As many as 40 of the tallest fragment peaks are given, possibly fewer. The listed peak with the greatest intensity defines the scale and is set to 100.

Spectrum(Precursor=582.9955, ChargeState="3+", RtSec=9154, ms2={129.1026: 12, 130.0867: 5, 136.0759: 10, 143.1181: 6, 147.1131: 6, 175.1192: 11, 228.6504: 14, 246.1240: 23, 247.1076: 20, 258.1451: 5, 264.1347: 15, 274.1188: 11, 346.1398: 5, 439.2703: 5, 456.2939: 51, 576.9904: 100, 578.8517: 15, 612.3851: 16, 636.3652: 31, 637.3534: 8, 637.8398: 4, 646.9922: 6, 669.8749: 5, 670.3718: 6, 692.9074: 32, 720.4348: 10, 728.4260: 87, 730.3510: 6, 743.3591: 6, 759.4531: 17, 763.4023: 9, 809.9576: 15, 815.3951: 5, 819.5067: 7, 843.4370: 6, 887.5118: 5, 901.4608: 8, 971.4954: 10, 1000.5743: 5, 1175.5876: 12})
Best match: QYALDRIQFGVPLAR
Confidence: 99%
Mods: none | Molecular formula: C80H127N23O21 | Error: +4.0 ppm | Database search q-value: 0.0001 | Protein: Glutaryl-CoA dehydrogenase, mitochondrial (Gcdh, Q60759) | Protein's organism: Mus musculus | Stretches of unproven order: R6-I7, G10-V11, P12-A14
Annotated peaks: 175.1192 = y1, 456.2939 = y4, 228.6504 = y4++, 612.3851 = y6, 759.4531 = y7, 887.5118 = y8, 578.8517 = y10++, 636.3652 = y11++, 692.9074 = y12++, 728.4260 = y13++, 809.9576 = y14++, 439.2703 = y4-NH3, 274.1188 = b2-H2O, 346.1398 = b3-NH3, 730.3510 = b6-NH3, 843.4370 = b7-NH3, 971.4954 = b8-NH3, 1175.5876 = b10-NH3, 264.1347 = a2, 576.9904 = parent-H2O+++, 136.0759 = immonium Y

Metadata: Species: Mus musculus. Sample details: material: primary hepatocytes; genotype: liver-specific Cluh knockout. enzyme=trypsin. The spectra come from Q Exactive, and fragmentation was by HCD.